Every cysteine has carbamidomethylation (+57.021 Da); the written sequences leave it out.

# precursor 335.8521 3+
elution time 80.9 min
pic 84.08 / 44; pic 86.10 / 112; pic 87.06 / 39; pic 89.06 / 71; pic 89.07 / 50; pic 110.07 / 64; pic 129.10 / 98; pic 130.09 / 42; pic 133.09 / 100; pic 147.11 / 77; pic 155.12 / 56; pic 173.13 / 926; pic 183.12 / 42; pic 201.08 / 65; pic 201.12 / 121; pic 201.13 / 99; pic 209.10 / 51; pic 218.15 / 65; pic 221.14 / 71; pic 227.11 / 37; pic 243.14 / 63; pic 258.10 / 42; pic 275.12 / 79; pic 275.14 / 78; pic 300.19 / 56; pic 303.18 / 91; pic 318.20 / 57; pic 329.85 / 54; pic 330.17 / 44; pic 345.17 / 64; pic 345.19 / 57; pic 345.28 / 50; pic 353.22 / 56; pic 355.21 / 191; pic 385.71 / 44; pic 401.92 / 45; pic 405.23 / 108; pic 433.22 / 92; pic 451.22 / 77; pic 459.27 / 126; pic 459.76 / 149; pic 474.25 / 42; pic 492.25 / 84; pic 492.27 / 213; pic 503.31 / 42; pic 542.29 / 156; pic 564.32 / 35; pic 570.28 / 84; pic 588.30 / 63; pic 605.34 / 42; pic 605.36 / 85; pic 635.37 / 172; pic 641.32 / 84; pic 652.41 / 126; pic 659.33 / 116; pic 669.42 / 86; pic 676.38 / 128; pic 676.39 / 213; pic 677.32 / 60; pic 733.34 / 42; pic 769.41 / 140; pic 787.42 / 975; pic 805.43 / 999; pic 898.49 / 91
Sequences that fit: {"SLEALHHAK": "99%"}
PTMs: none
Formula: C44H72N14O13
From protein: 8-amino-7-oxononanoate synthase (HP_0598, O25320)
Location: 5-13
Neutral mass: 1004.534 Da
Peak identities: 86.10: immonium L/I, 110.07: immonium H, 129.10: y1-18, 130.09: y1-17, 147.11: y1, 173.13: a2, 209.10: internal HA, 218.15: y2, 303.18: y5^2, 329.85: parent-18^3, 330.17: b3, 355.21: y3, 459.76: y8^2, 492.27: y4, 605.36: y5, 676.39: y6, 787.42: y7-18, 805.43: y7

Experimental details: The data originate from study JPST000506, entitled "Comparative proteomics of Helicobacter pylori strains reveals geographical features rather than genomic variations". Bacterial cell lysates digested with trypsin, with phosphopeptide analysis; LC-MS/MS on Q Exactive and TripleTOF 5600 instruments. Experimental condition: organism: Helicobacter pylori. Enzyme used for proteolysis: trypsin.